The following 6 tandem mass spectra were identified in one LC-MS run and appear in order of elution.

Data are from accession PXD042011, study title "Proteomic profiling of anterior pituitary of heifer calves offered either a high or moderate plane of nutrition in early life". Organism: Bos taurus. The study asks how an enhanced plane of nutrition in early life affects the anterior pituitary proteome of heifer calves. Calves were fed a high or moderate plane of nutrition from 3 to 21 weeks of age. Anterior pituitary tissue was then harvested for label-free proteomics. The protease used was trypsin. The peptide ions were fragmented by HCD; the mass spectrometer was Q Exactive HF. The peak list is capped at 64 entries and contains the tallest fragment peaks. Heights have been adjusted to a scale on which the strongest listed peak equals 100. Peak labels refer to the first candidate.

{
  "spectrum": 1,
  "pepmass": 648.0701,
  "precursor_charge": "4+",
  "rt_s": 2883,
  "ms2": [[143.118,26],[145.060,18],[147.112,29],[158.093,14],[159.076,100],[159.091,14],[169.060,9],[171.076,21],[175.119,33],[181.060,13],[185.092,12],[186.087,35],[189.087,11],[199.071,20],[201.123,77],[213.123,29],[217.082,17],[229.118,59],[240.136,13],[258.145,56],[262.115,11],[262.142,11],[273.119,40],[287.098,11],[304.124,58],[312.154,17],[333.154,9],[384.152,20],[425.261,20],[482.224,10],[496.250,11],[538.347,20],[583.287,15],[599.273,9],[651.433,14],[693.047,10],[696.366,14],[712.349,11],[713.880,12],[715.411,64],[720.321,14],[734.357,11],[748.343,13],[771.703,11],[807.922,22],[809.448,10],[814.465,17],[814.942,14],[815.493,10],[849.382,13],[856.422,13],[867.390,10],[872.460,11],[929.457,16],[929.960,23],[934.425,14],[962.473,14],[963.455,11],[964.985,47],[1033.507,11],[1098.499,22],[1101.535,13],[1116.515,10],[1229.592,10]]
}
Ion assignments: 175.12 -> y1 +R, 425.26 -> y3 +HL, 538.35 -> y4 +L, 651.43 -> y5 +L, 929.46 -> y14 2+, 964.99 -> y15 2+ +A, 734.36 -> y18 3+ +SGQ, 583.29 -> y19 4+ +E, 159.08 -> b2 +SA, 258.15 -> b3 +V, 158.09 -> y1-NH3, 240.14 -> b3-H2O, 273.12 -> internal-SGQ, 929.96 -> y14 2+ 13C
Proposed peptide: SAVESGQADDEHVREYYLLHLR at M+2
ID confidence: 90%
Also possible: nothing close
Elemental formula: C112H171N33O38 | Bond coverage: 9 of 21 | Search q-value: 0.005

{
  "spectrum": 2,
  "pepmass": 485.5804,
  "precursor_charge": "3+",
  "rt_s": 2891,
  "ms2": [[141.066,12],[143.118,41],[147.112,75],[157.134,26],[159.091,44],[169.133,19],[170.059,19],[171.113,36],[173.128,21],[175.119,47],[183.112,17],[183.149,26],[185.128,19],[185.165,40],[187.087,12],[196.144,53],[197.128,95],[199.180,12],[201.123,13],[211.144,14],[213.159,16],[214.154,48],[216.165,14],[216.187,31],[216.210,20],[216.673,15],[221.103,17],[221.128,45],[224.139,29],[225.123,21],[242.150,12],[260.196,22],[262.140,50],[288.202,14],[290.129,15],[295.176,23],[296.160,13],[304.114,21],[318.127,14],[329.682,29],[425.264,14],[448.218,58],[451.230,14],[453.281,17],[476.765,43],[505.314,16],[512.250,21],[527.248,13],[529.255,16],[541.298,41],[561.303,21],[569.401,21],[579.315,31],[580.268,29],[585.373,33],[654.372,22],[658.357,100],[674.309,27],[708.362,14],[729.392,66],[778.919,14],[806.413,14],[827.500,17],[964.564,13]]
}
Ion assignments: 175.12 -> y1 +R, 451.23 -> y3 +FE, 580.27 -> y4 +E, 708.36 -> y5 +K, 242.15 -> b2 +QL, 527.25 -> y8-H2O 2+, 224.14 -> b2-H2O, 225.12 -> b2-NH3, 295.18 -> b3-H2O, 296.16 -> b3-NH3, 214.15 -> a2
Proposed peptide: QLAADTFKEFER
ID confidence: 90%
Also possible: nothing close
Elemental formula: C65H99N17O21 | Bond coverage: 5 of 11 | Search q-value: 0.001

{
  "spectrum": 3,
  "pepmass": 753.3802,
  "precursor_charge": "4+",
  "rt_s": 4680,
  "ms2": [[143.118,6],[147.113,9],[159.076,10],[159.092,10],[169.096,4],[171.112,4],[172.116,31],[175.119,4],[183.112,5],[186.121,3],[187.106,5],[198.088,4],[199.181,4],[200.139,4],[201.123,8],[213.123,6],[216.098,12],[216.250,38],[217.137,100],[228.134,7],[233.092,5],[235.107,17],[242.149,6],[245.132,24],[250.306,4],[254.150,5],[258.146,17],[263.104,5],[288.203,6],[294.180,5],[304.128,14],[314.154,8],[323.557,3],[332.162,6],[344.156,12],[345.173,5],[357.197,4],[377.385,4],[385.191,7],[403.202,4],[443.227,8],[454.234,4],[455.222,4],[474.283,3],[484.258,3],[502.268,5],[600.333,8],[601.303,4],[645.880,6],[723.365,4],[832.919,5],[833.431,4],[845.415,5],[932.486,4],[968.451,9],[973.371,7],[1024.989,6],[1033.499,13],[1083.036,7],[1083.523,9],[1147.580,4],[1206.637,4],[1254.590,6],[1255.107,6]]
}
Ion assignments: 147.11 -> y1 +K, 600.33 -> y5, 832.92 -> y14 2+, 1033.50 -> y17 2+ +QC[+57.0215]I, 1083.04 -> y18 2+ +V, 245.13 -> b2 +ML, 332.16 -> b3 +S, 403.20 -> b4 +A, 502.27 -> b5 +V, 845.42 -> b8 +SQQ, 258.15 -> y2-H2O, 1024.99 -> y17-NH3 2+, 314.15 -> b3-H2O, 385.19 -> b4-H2O, 484.26 -> b5-H2O, 217.14 -> a2, 143.12 -> internal-AV-CO, 159.08 -> internal-SA, 169.10 -> internal-VS-H2O, 171.11 -> internal-AV, 183.11 -> internal-LS-H2O, 187.11 -> internal-VS, 198.09 -> internal-SQ-H2O, 200.14 -> internal-QV-CO, 201.12 -> internal-LS, 216.10 -> internal-SQ, 228.13 -> internal-QV, 242.15 -> internal-IQ, 344.16 -> internal-SQQ, 443.23 -> internal-VSQQ
Proposed peptide: MLSAVSQQVQC[+57.0215]IQEALREHSNPNLEK at M+1
ID confidence: 90%
Also possible: nothing close
Elemental formula: C125H209N39O43S2 | Bond coverage: 9 of 25 | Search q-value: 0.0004 | Protein: Cytoplasmic dynein 1 heavy chain 1 (DYNC1H1, E1BDX8) | Residues: 1992-2017 | Protein's organism: Bos taurus

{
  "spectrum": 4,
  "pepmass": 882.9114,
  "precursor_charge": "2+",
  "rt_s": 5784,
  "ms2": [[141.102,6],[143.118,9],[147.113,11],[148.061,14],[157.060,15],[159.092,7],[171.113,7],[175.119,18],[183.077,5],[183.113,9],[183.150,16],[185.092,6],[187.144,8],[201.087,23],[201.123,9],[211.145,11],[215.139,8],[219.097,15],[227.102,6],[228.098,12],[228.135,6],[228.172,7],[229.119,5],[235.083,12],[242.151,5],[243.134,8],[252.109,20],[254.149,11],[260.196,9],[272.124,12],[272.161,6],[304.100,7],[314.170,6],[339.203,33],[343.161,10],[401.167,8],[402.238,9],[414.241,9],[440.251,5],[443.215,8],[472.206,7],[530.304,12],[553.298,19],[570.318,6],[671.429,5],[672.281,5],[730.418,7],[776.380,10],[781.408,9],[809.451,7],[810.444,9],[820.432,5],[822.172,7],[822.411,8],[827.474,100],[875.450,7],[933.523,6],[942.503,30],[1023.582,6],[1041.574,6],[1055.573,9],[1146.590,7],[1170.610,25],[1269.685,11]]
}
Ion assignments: 148.06 -> y1 +E, 219.10 -> y2 +A, 201.09 -> b2 +AE, 314.17 -> b3 +L, 443.22 -> b4 +E, 776.38 -> b7 +YGL, 875.45 -> b8 +V, 272.12 -> y3-H2O, 401.17 -> y4-H2O, 472.21 -> y5-H2O, 672.28 -> y7-H2O, 183.08 -> b2-H2O
Proposed peptide: AELEYGLVAEAEAEAAE
ID confidence: 99%
Also possible: nothing close
Elemental formula: C76H117N17O31 | Bond coverage: 7 of 16 | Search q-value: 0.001 | Protein: Pro-opiomelanocortin (POMC, P01190) | Residues: 196-212 | Protein's organism: Bos taurus

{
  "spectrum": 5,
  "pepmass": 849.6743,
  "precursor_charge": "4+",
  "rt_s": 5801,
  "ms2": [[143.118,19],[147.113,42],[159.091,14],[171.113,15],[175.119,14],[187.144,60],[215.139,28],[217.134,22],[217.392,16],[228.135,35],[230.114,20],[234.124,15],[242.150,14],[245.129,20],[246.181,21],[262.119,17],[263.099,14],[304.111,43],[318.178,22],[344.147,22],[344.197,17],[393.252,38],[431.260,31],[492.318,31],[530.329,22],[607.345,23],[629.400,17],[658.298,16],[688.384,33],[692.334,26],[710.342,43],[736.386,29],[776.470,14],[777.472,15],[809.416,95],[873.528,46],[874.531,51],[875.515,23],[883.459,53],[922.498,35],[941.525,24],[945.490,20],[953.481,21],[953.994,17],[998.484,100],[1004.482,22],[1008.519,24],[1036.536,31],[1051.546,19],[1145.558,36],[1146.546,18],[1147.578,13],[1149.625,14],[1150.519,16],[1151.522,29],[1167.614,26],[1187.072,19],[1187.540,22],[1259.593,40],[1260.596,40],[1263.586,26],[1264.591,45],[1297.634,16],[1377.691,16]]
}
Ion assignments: 147.11 -> y1 +K, 246.18 -> y2 +V, 393.25 -> y3 +F, 492.32 -> y4 +V, 607.35 -> y5 +D, 736.39 -> y6 +E, 883.46 -> y7 +F, 998.48 -> y8 +D, 1145.56 -> y9 +F, 1259.59 -> y10 +N, 171.11 -> b2 +AV, 710.34 -> b7, 809.42 -> b8 +V, 922.50 -> b9 +I, 1036.54 -> b10 +N, 1149.63 -> b11 +L, 692.33 -> b7-H2O, 143.12 -> a2, 228.14 -> internal-IN, 230.11 -> internal-TQ, 234.12 -> internal-NF-CO, 262.12 -> internal-NF, 344.15 -> internal-EDV, 159.09 -> Imm-W, 1260.60 -> y10 13C
Proposed peptide: AVEHSSVVINLVGREWETQNFDFEDVFVK at M+2
ID confidence: 95%
Also possible: nothing close
Elemental formula: C154H229N39O48 | Bond coverage: 16 of 28 | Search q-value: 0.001 | Protein: NADH dehydrogenase [ubiquinone] 1 alpha subcomplex subunit 9, mitochondrial (NDUFA9, P34943) | Residues: 119-147 | Protein's organism: Bos taurus

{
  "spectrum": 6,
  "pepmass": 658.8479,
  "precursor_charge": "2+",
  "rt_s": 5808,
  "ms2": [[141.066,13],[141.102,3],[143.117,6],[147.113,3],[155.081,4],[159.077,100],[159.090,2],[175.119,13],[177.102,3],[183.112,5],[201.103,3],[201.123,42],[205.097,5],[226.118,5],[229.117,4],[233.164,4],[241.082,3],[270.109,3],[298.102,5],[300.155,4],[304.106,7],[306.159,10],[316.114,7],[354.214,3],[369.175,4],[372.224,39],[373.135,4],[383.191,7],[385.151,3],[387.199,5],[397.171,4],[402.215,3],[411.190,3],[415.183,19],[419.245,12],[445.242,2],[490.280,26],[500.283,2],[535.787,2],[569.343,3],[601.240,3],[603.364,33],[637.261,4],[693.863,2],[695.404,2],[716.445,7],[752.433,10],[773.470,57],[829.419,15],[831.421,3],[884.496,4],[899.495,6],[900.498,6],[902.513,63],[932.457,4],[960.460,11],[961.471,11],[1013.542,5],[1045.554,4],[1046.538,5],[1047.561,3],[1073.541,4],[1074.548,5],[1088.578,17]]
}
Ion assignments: 175.12 -> y1 +R, 306.16 -> y2 +M, 419.25 -> y3 +L, 490.28 -> y4 +A, 603.36 -> y5 +L, 716.45 -> y6 +I, 773.47 -> y7 +G, 902.51 -> y8 +E, 1088.58 -> y9 +E[+57.0215], 229.12 -> b2 +DL, 415.18 -> b3 +E[+57.0215], 601.24 -> b5 +EG, 402.22 -> y3-NH3, 884.50 -> y8-H2O, 535.79 -> y9-H2O 2+, 397.17 -> b3-H2O, 201.12 -> a2, 298.10 -> internal-E[+57.0215]E-H2O, 300.16 -> internal-LE[+57.0215], 316.11 -> internal-E[+57.0215]E, 373.14 -> internal-E[+57.0215]EG
Proposed peptide: DLE[+57.0215]EGILALMR
ID confidence: 85%
Also possible: another sequence or form (confidence 15%)
Elemental formula: C56H97N15O19S | Bond coverage: 9 of 10 | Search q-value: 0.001